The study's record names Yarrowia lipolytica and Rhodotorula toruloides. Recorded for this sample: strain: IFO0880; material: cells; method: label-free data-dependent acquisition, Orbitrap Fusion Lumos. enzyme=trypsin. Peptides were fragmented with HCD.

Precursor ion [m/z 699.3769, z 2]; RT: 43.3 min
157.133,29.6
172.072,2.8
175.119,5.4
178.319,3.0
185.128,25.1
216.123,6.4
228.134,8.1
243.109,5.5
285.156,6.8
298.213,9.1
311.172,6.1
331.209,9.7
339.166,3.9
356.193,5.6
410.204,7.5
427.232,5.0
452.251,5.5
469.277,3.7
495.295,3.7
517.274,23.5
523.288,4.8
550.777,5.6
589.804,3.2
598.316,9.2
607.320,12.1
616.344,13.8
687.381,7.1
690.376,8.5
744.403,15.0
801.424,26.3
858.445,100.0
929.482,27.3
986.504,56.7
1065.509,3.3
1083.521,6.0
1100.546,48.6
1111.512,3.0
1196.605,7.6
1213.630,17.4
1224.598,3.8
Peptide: AILNGAGGGAVGEGVR
ID confidence: 0.99
Formula: C58H100N20O20
Error: -2.2 ppm
Matched intensity: 91%
Source protein: Uncharacterized protein (AAT19DRAFT_14568, A0A2T0A877)
Protein positions: 619-634
Taxon: Rhodotorula toruloides
Observed mass: 1396.739 Da
Peak labels: a2 (157.133); internal NG (172.072); y1 (175.119); b2 (185.128); internal LN (228.134); internal NGA (243.109); internal LNG (285.156); b3 (298.213); y3 (331.209); internal LNGA (356.193); b5-NH3 (452.251); b5 (469.277); y5 (517.274); b6-NH3 (523.288); y13++ (550.777); y14-H2O++ (598.316); y14++ (607.320); y6 (616.344); y7 (687.381); precursor-H2O++ (690.376); y8 (744.403); y9 (801.424); y10 (858.445); y11 (929.482); y12 (986.504); y13-NH3 (1083.521); y13 (1100.546); y14-NH3 (1196.605); y14 (1213.630)